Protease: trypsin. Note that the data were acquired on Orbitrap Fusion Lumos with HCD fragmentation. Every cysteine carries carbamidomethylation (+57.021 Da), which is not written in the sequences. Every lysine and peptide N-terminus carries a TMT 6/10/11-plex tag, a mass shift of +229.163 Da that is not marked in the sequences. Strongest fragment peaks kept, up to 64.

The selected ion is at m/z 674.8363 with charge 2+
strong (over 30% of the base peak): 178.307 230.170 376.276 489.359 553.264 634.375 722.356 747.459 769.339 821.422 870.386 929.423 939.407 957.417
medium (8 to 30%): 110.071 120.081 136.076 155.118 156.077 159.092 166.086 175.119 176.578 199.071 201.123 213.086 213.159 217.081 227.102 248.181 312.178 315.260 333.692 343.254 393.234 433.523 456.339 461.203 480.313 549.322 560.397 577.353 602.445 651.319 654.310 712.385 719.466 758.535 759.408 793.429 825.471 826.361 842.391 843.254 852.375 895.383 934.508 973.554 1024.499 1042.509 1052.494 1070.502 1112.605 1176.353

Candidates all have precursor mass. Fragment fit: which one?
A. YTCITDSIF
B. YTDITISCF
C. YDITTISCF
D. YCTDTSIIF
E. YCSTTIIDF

Choose D, YCTDTSIIF. Tally of matched b and y ions: 4 for A, 2 for B, 2 for C, 8 for D and 4 for E.

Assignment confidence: almost certain, 99%
Explained peaks: 120.081 (Imm-F); 136.076 (Imm-Y); 166.086 (y1); 230.170 (tag ion); 393.234 (b1); 553.264 (b2); 654.310 (b3); 769.339 (b4); 842.391 (a5); 852.375 (b5-18); 870.386 (b5); 929.423 (a6); 939.407 (b6-18); 957.417 (b6); 1042.509 (a7); 1052.494 (b7-18); 1070.502 (b7)